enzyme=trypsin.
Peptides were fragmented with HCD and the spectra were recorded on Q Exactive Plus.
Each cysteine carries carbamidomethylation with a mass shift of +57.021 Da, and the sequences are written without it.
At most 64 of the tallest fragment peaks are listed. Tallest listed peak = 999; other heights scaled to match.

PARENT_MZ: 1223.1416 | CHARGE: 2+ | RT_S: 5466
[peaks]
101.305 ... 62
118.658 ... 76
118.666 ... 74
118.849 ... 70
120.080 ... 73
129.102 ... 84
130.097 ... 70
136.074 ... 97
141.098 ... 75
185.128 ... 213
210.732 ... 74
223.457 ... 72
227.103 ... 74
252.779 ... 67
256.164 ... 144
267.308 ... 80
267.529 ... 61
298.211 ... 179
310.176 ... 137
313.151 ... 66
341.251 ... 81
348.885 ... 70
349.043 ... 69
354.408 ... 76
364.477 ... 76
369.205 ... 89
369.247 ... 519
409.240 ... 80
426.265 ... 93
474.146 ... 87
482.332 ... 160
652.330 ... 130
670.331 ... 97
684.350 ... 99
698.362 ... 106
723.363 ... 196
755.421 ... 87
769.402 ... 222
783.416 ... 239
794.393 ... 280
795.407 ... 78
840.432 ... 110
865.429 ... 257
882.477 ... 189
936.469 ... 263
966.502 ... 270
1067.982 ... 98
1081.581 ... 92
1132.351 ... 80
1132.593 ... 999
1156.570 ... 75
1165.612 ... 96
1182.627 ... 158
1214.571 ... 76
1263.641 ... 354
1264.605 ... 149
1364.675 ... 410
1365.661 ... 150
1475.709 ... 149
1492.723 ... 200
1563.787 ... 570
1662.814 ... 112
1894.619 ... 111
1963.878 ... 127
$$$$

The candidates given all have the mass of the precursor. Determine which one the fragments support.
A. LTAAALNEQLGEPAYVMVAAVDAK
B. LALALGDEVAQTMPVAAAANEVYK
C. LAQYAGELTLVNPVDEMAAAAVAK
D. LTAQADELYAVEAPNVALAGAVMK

B: LALALGDEVAQTMPVAAAANEVYK.

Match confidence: 0.99
Annotated peaks:
y11: 1132.593
y15: 1563.787
b4: 369.247
y13: 1364.675
y12: 1263.641
y7: 794.393
y9: 936.469
y8: 865.429
b8: 783.416
b2: 185.128
y14: 1492.723
y6: 723.363
b9: 882.477
b3: 298.211
b5: 482.332
b12: 1182.627
y14-NH3: 1475.709
ALA internal: 256.164
y2: 310.176
y5: 652.330
y16: 1662.814
imm(Y): 136.074
b12-NH3: 1165.612
b11: 1081.581
a8: 755.421
y1-H2O: 129.102
a4: 341.251
y3: 409.240